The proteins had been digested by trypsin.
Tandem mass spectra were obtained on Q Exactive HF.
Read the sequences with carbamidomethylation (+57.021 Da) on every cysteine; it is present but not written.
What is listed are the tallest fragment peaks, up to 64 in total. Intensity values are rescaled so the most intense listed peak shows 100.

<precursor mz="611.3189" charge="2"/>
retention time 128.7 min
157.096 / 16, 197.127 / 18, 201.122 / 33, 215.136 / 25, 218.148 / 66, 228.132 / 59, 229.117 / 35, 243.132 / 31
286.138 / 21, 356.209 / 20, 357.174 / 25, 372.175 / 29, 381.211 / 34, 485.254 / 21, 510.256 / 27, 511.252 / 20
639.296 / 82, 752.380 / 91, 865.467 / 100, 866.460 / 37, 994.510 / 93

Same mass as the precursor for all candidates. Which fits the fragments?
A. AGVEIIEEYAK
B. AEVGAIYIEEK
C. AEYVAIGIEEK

AGVEIIEEYAK, option A. Matched ions (b and y): 9 for A, 2 for B and 0 for C.

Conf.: secure
Fragment assignments: 157.096 [internal-GV]; 201.122 [y2-NH3]; 215.136 [internal-EI-CO]; 218.148 [y2]; 228.132 [b3]; 229.117 [internal-VE]; 243.132 [internal-EI]; 286.138 [internal-GVE]; 357.174 [b4]; 372.175 [internal-IEE]; 381.211 [y3]; 510.256 [y4]; 639.296 [y5]; 752.380 [y6]; 865.467 [y7]; 994.510 [y8]